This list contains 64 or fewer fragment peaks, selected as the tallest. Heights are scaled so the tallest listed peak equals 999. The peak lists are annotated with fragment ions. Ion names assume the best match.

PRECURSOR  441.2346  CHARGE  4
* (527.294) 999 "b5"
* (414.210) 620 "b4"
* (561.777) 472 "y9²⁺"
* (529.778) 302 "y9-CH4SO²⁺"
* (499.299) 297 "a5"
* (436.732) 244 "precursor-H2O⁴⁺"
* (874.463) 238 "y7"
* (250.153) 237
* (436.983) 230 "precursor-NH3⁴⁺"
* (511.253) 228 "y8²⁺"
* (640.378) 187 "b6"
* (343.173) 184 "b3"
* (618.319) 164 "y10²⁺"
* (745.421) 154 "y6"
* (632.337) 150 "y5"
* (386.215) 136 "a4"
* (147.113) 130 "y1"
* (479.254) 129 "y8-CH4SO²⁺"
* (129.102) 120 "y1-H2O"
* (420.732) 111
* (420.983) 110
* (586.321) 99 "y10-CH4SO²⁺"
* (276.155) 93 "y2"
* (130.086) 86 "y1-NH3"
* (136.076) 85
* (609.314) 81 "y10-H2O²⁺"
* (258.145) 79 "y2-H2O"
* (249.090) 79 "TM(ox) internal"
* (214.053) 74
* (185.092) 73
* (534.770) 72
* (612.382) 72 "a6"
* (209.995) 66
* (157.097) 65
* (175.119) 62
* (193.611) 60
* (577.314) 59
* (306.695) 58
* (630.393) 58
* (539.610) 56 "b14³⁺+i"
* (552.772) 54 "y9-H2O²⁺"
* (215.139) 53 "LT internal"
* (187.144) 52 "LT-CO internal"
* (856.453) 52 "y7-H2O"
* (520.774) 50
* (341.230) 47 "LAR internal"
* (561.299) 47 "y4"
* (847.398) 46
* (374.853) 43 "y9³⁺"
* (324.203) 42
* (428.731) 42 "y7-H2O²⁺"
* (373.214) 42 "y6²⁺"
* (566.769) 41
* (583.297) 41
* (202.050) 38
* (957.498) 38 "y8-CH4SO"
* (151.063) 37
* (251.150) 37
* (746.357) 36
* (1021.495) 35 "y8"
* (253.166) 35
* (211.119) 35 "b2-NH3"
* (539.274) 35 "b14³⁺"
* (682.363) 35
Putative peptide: ARDALLTM(ox)ELAREEK - very high
PTMs: oxidation on M8
Calculated mass: 1760.9091 Da
Precursor error: +0.1 ppm
Explained intensity: 79%
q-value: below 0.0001
Species: Cupriavidus necator
Precursor neutral mass: 1760.909 Da
Residues the ladder does not order: A1-D3, R12-E13

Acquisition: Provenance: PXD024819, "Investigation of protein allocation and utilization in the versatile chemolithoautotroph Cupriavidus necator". In terms of species, the sample is from Cupriavidus necator H16. The sample: strain: H16 (DSM 428); genome: GCA_000009285.2; material: whole cells; setting: chemostat steady state; medium: minimal medium, ammonium limitation (fructose carbon source); dilution rate: 0.20 per hour. The sample was digested using trypsin. The mass spectrometer used was Q Exactive HF, with HCD as the fragmentation method.